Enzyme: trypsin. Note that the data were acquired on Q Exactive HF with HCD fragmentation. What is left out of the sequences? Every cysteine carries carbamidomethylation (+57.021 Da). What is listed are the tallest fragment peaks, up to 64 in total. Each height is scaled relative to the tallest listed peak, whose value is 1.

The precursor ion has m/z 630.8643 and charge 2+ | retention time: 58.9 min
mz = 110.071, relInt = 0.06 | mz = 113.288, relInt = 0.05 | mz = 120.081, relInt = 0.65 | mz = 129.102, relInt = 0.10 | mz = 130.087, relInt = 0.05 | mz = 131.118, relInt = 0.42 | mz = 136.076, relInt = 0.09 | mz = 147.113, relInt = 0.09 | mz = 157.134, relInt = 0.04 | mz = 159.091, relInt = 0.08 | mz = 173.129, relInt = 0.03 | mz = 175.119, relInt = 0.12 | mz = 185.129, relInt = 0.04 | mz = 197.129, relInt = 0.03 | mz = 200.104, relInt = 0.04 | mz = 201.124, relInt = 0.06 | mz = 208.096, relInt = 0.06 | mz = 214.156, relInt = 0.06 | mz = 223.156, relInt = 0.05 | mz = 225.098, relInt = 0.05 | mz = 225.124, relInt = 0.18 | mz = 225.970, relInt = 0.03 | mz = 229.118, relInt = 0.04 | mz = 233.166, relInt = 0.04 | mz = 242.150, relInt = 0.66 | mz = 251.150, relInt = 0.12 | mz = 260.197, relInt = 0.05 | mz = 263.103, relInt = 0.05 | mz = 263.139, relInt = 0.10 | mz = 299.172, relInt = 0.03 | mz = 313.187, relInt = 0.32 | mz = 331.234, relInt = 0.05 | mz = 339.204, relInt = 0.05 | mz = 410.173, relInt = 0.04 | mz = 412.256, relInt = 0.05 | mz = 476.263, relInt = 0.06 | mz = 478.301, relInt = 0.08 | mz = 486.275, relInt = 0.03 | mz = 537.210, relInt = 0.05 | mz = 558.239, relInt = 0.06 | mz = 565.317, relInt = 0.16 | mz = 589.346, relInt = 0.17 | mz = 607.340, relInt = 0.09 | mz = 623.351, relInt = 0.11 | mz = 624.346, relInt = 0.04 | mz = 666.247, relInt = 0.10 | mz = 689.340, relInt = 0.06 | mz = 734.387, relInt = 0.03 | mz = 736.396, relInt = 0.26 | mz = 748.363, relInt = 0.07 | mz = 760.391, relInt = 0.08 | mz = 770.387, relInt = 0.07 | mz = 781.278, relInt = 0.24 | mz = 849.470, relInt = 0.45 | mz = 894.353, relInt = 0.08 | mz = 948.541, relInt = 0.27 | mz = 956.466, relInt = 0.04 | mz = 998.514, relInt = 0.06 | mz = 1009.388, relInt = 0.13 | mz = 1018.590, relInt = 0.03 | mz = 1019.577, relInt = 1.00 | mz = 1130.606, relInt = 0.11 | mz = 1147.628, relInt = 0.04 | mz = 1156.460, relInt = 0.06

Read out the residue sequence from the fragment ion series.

The precursor sits at m/z 630.8643 with charge 2+, so the neutral mass is 1259.714 Da.

y-ion ladder, read starting at the C-terminus, from H2O plus a proton (19.018):
y1 147.113: +128.095 = K
y2 260.197: +113.084 = L/I
y3 331.234: +71.037 = A
y4 478.301: +147.067 = F
y5 607.340: +129.039 = E
y7 849.470: +242.130 = tentatively E + L/I, or K + N, order unknown
y8 948.541: +99.071 = V
y9 1019.577: +71.036 = A
y10 1147.628: +128.051 = Q
Intact peptide (MH+) less the final y ion: 113.09 = L/I

Take a proton (1.007) as the start and read the b series from the N-terminus:
b2 242.150: +241.143 = tentatively L/I + Q, order unknown
b3 313.187: +71.037 = A
b4 412.256: +99.069 = V

That gives LQAV[242.130 Da]EFALK; these steps do not settle the rest. Read L as L or I.

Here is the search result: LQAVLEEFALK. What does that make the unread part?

- LE: calculated 242.127, observed 242.130
Peptide mass: 1259.713 Da (calculated).

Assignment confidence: 0.99
Annotated peaks:
- 120.081: imm. F
- 129.102: y1-H2O
- 130.087: y1-NH3
- 147.113: y1
- 157.134: internal AL-CO
- 185.129: internal AL
- 200.104: internal QA
- 214.156: a2
- 225.124: b2-NH3
- 242.150: b2
- 260.197: y2
- 299.172: internal QAV
- 313.187: b3
- 331.234: y3
- 412.256: b4
- 478.301: y4
- 565.317: y10-H2O(2+)
- 607.340: y5
- 849.470: y7
- 948.541: y8
- 1019.577: y9
- 1130.606: y10-NH3
- 1147.628: y10
Likely interfering peptide: HIPGALFFDIDECSDR, 3+, precursor 631.29. Ions: y1 175.119, b2 251.150, b5 476.263, y4 537.210, b6 589.346, y5 666.247, y6 781.278, b9 998.514, y8 1009.388, y9 1156.460